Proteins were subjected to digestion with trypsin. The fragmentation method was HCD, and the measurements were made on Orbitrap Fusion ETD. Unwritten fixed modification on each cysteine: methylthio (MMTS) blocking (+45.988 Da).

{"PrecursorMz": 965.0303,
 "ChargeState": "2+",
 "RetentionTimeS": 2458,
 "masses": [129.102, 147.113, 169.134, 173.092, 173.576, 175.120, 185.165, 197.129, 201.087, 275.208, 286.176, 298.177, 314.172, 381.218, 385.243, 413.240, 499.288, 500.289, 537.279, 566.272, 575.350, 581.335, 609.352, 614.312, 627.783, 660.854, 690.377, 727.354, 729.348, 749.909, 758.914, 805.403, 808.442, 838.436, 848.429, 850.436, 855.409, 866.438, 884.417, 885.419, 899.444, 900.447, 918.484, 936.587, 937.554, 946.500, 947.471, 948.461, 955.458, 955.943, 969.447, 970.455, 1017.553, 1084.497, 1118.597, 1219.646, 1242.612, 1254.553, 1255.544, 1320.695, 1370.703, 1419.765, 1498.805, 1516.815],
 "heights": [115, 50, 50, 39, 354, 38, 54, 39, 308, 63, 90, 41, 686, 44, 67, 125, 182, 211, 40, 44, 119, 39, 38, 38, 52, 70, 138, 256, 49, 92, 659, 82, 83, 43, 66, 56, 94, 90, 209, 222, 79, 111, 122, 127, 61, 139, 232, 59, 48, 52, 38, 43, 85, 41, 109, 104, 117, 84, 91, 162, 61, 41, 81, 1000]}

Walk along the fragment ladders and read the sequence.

Precursor m/z 965.0303, charge 2+, neutral mass 1928.046 Da.

y ions read from the C-terminal end; the starting point is water plus a proton (19.018):
y1 147.113: +128.095 = K
y2 275.208: +128.095 = K
y? 575.350: +300.142 = a gap consistent with H + Y, or N + W
y? 690.377: +115.027 = D
y? 805.403: +115.026 = D
y? 918.484: +113.081 = L/I
y? 1017.553: +99.069 = V
y? 1118.597: +101.044 = T
y? 1219.646: +101.049 = T
y? 1320.695: +101.049 = T
y? 1419.765: +99.070 = V
y? 1516.815: +97.050 = P
Remainder from the last y ion to MH+: 412.24 = residues left unassigned

b series | from N-terminus | start H+ (1.007):
b2 201.087: +200.080 = a gap consistent with A + E
b3 314.172: +113.085 = L/I
b4 413.240: +99.068 = V
b6 609.352: +196.112 = a gap consistent with P + V

Together the steps give (200.080 Da)LVPVTTTVLDD(300.142 Da)KK, with each open stretch written as its mass. L = Leu or Ile.

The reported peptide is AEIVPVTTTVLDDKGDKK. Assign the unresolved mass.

200.080 Da is AE, whose residues add up to 200.080.
300.142 Da is KGD, whose residues add up to 300.143.
The whole peptide comes to 1928.047 Da, against 1928.046 measured.

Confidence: high
Annotated peaks: 129.102 (y1-H2O+) | 147.113 (y1+) | 169.134 (internal-VP-CO) | 173.092 (a2+) | 197.129 (internal-VP) | 201.087 (b2+) | 275.208 (y2+) | 286.176 (a3+) | 298.177 (internal-PVT) | 314.172 (b3+) | 385.243 (a4+) | 413.240 (b4+) | 575.350 (y5+) | 609.352 (b6+) | 660.854 (y12++) | 690.377 (y6+) | 749.909 (y14-H2O++) | 758.914 (y14++) | 805.403 (y7+) | 808.442 (y15++) | 918.484 (y8+) | 1017.553 (y9+) | 1118.597 (y10+) | 1219.646 (y11+) | 1320.695 (y12+) | 1419.765 (y13+) | 1498.805 (y14-H2O+) | 1516.815 (y14+)